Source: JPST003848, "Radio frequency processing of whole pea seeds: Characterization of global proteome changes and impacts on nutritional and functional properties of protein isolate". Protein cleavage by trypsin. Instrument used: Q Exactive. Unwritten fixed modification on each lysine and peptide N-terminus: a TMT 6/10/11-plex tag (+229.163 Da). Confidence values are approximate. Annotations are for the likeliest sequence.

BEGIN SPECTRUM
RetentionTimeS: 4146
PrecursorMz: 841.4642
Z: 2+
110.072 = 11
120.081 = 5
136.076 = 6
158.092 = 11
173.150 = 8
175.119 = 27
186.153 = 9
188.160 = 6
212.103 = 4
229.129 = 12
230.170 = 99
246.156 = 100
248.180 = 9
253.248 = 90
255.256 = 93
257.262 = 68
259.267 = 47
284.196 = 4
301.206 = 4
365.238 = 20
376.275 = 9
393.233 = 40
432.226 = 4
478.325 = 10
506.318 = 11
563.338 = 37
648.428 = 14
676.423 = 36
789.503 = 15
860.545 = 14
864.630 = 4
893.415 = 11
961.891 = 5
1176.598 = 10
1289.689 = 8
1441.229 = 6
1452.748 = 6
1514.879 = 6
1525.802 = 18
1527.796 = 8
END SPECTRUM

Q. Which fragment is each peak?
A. 246.156: y2; 230.170: intact tag; 393.233: b1; 563.338: b3; 676.423: b4; 175.119: y1; 365.238: a1; 789.503: b5; 648.428: a4; 860.545: b6; 229.129: y2-NH3; 893.415: y9; 158.092: y1-NH3; 506.318: b2; 478.325: a2; 1176.598: y12; 1289.689: y13; 136.076: immonium Y; 284.196: internal-LGL

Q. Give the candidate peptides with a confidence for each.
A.
* YLGLLATGMTADAR, confident

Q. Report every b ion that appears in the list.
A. b1, b2, b3, b4, b5 and b6.

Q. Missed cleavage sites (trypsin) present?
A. No.

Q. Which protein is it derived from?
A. Proteasome subunit alpha type (KIW84_013565, A0A9D5BKT1, Pisum sativum), residues 75 to 88.